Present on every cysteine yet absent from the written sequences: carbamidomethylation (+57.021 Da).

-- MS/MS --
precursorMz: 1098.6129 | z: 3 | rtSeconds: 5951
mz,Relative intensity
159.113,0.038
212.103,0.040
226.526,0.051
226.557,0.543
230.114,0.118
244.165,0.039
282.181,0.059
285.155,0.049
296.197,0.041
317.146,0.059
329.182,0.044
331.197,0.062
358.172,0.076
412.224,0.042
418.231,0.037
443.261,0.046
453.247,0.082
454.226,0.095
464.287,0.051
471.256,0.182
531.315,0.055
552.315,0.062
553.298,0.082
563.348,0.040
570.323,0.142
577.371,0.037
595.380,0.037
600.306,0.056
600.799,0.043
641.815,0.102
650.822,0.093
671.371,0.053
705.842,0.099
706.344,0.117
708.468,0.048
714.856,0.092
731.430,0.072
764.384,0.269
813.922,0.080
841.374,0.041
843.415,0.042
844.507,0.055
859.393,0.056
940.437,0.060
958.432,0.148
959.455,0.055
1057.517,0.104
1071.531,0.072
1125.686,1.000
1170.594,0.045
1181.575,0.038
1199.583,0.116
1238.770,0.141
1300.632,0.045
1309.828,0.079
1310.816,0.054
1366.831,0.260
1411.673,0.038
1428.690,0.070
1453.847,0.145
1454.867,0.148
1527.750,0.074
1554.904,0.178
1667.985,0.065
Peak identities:
159.113	a2
212.103	int(QT-H2O)
230.114	int(QT)
244.165	y2
282.181	int(ALP)
285.155	int(GNI)
317.146	int(TSGA)
329.182	int(TQV)
331.197	y3
358.172	b4
418.231	y4
443.261	a5
453.247	b5-H2O
454.226	b5-NH3
471.256	b5
531.315	y5
552.315	b6-H2O
553.298	b6-NH3
563.348	y11++
570.323	b6
595.380	int(PALLSL)
671.371	b7
731.430	y7
843.415	b9
844.507	y8
940.437	b10-H2O
958.432	b10
1071.531	b11
1125.686	y11
1181.575	b12-H2O
1199.583	b12
1238.770	y12
1300.632	b13
1309.828	y13
1366.831	y14
1411.673	b14-NH3
1428.690	b14
1453.847	y15
1527.750	b15
1554.904	y16
1667.985	y17
Rank 1: SVGNIVTGDDLQTQVVITSGALPALLSLLSSPK
ID confidence: 0.99
PTMs: none | Molecular formula: C145H249N37O49 | Error: +1.2 ppm | Backbone bonds with an ion: 24 of 32 | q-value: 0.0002 | Residues the ladder does not order: S1-N4, G8-D9, P23-L25, S27-L28, P32-K33

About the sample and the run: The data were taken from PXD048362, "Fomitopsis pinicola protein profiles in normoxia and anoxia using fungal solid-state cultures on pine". Species: Fomitopsis pinicola. Protease for the digest: trypsin. Instrument | Orbitrap Exploris 480.